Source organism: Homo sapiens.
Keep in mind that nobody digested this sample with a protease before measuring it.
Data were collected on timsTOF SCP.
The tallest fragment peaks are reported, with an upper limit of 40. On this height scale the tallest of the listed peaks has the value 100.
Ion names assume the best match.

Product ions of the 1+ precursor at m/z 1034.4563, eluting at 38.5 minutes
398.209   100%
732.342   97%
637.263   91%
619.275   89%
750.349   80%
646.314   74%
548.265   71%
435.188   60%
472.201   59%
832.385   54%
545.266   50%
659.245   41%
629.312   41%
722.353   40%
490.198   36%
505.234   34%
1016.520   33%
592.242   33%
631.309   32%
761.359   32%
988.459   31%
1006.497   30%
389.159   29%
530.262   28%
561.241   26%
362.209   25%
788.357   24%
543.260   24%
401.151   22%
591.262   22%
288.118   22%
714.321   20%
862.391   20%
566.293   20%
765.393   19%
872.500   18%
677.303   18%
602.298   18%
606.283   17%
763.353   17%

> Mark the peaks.
y3 = 398.209, b7-H2O = 732.342, b6 = 637.263, b6-H2O = 619.275, b7 = 750.349, y5 = 646.314, int(ADTF) = 435.188, b5-H2O = 472.201, y7 = 832.385, y4 = 545.266, a7 = 722.353, b5 = 490.198, y6 = 761.359, b4 = 389.159, int(TFL) = 362.209, int(ADT) = 288.118

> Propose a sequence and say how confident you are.
- AMADTFLEH 99%

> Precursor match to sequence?
m/z calculated: 1034.4612. Resulting error: -4.7 ppm.

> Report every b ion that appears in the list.
b4, b5, b6 and b7.

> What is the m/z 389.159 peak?
At m/z 389.159: b4, corresponding to the first 4 residues (AMAD), charge 1+.